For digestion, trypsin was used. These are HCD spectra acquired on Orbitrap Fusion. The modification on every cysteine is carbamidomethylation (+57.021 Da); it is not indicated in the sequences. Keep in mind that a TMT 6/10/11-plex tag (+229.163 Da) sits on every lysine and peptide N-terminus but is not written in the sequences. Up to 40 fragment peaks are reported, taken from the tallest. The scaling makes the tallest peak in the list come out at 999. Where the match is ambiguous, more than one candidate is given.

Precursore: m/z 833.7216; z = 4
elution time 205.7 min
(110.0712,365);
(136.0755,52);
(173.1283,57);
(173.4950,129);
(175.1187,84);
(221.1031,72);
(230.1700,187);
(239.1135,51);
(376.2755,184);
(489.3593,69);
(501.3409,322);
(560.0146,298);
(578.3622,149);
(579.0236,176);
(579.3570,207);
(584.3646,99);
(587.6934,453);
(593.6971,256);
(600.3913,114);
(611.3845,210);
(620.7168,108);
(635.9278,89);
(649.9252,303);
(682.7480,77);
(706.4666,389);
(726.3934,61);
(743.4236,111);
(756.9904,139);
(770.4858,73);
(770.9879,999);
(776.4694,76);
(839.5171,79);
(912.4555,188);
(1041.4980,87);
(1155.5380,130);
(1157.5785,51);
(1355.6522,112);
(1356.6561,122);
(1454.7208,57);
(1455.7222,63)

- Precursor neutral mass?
  Evaluating 4 × (m/z − 1.00728) gives 3330.857 Da.

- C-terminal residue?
  Arginine, symbol R.

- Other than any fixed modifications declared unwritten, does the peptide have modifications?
  No, none to report.

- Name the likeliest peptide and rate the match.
  - VTTLKPTVLEHTVVSLNEGEQYLFR | 99%

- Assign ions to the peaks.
  b10(2+) = 770.9879, b9(2+) = 706.4666, immonium H = 110.0712, b5(2+) = 501.3409, b8(2+) = 649.9252, b11(3+) = 560.0146, b12(3+) = 593.6971, y7 = 912.4555, intact tag = 230.1700, y9 = 1155.5380, y11 M+1 = 1356.6561, b7(2+) = 600.3913, y11 = 1355.6522, y8 = 1041.4980, y1 = 175.1187, b11(2+) = 839.5171, internal-HT-18 = 221.1031, y12 M+1 = 1455.7222, y5 = 726.3934, y12 = 1454.7208, immonium Y = 136.0755, y20-17(2+) = 1157.5785, internal-HT = 239.1135